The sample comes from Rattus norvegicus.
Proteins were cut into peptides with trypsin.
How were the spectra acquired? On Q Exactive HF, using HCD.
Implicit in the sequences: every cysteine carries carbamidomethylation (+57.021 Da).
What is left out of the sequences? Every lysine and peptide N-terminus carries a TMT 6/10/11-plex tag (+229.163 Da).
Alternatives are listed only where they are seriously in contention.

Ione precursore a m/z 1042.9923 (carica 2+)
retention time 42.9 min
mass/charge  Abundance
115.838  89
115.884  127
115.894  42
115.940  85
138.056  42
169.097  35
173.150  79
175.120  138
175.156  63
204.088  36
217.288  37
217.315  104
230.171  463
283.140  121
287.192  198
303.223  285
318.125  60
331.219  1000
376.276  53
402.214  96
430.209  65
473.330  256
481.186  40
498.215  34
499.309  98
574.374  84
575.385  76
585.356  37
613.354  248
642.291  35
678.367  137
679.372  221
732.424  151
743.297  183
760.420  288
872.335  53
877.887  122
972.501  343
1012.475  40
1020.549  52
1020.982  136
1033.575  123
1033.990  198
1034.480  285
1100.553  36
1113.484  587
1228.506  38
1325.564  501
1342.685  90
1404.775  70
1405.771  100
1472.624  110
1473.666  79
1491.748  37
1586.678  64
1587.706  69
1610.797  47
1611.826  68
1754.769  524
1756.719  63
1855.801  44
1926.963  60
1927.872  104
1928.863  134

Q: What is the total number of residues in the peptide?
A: It has 16 residues.

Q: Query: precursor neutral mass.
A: Evaluating 2 × (m/z − 1.00728) gives 2083.970 Da.

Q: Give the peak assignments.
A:
331.22  b1+
1113.48  y9+
1754.77  y15+
1325.56  y11+
230.17  tag ion
972.50  b7+
760.42  b5+
303.22  a1+
1034.48  precursor-NH3++
613.35  b4+
1033.99  precursor-H2O++
743.30  y5+
732.42  a5+
175.12  y1+
877.89  y15++
283.14  internal-PAN
1472.62  y12+
499.31  b3+
1342.69  b11+
430.21  internal-PANF
1586.68  y13+
318.13  y2-NH3+
872.34  y6+
481.19  y3-NH3+
1228.51  y10+
585.36  a4+
1100.55  b9+
169.10  internal-PA
642.29  internal-PANFPD
498.22  y3+

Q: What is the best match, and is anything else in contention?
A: TPANFPDAGLEMNYCR - near certain, 99%

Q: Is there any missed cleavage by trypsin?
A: None present.

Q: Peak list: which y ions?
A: y1, y3, y5, y6, y9, y10, y11, y12, y13 and y15.